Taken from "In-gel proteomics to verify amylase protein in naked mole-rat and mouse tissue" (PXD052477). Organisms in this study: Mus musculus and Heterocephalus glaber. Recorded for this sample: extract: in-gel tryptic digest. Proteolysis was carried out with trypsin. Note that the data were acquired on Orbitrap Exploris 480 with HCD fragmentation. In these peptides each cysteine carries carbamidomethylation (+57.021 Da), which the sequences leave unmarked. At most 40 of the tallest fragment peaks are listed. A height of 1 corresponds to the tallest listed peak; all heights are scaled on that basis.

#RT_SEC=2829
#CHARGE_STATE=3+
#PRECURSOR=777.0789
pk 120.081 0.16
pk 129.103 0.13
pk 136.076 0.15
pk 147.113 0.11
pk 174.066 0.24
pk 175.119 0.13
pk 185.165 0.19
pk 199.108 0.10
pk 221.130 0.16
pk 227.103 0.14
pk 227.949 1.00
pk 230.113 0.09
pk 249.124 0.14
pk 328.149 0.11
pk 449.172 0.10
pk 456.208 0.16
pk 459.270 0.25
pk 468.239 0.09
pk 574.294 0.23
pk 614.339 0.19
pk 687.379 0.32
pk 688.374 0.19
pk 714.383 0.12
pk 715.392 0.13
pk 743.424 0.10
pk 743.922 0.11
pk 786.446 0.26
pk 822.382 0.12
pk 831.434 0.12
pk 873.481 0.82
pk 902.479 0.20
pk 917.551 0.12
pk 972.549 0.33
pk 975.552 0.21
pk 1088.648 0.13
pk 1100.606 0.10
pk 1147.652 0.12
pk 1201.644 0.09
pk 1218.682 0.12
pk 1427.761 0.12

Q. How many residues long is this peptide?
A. Number of residues: 22.

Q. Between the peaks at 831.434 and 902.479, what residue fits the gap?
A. A gap of 71.045 fits alanine (A), residue mass 71.037.

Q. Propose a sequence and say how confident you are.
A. TFAQALQAAPETQVSVLDNGLR
Match probability: 99%

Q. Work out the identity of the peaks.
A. 175.119: y1, 459.270: y4, 574.294: y5, 687.379: y6, 786.446: y7, 873.481: y8, 972.549: y9, 1100.606: y10, 1201.644: y11, 1427.761: y13, 714.383: y13++, 249.124: b2, 831.434: b8, 902.479: b9, 614.339: b6-H2O, 221.130: a2, 199.108: int PE-CO, 227.103: int PE, 230.113: int TQ, 328.149: int PET, 456.208: int PETQ, 120.081: immonium F

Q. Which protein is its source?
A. Cytochrome b-c1 complex subunit 1, mitochondrial (LOC101719627, G5AVL7, Heterocephalus glaber), residues 37 to 58.

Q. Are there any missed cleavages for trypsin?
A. The peptide contains none.